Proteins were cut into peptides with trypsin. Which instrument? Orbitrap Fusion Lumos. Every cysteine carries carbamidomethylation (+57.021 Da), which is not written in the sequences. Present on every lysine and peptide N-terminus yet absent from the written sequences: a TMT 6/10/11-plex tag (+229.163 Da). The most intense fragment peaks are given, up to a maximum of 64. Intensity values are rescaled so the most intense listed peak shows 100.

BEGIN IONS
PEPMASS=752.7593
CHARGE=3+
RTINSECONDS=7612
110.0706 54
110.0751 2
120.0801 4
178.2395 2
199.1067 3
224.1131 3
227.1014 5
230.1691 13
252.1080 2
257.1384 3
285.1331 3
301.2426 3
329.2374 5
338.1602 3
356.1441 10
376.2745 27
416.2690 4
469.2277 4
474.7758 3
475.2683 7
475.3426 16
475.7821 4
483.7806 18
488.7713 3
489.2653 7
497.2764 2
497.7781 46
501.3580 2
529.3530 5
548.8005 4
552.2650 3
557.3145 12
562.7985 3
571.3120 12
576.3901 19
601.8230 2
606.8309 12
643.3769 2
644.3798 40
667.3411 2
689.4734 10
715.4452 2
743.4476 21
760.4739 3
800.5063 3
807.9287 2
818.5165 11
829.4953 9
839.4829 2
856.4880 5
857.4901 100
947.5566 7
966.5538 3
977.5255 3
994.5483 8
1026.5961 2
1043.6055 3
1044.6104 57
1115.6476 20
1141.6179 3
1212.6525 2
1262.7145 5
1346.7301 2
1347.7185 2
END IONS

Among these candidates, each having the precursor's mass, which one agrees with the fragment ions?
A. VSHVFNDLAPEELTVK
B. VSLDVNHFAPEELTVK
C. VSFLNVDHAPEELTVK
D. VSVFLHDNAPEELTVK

Answer: B
A count of matched b and y ions gives 14 for A, 21 for B, 14 for C and 14 for D.

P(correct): 0.99
Labelled peaks:
m/z 110.0706: immonium H
m/z 120.0801: immonium F
m/z 199.1067: internal PE-CO
m/z 224.1131: internal NH-CO
m/z 227.1014: internal PE
m/z 230.1691: cleaved tag
m/z 252.1080: internal NH
m/z 257.1384: internal HF-CO
m/z 285.1331: internal HF
m/z 301.2426: a1
m/z 329.2374: b1
m/z 356.1441: internal PEE
m/z 376.2745: y1
m/z 416.2690: b2
m/z 469.2277: internal PEEL
m/z 475.3426: y2
m/z 488.7713: b7-H2O^2
m/z 489.2653: b7-NH3^2
m/z 497.7781: b7^2
m/z 501.3580: a3
m/z 529.3530: b3
m/z 562.7985: b8-NH3^2
m/z 571.3120: b8^2
m/z 576.3901: y3
m/z 606.8309: b9^2
m/z 644.3798: b4
m/z 689.4734: y4
m/z 743.4476: b5
m/z 800.5063: y5-H2O
m/z 818.5165: y5
m/z 829.4953: a6
m/z 839.4829: b6-H2O
m/z 857.4901: b6
m/z 947.5566: y6
m/z 966.5538: a7
m/z 977.5255: b7-NH3
m/z 994.5483: b7
m/z 1026.5961: y7-H2O
m/z 1044.6104: y7
m/z 1115.6476: y8
m/z 1141.6179: b8
m/z 1212.6525: b9
m/z 1262.7145: y9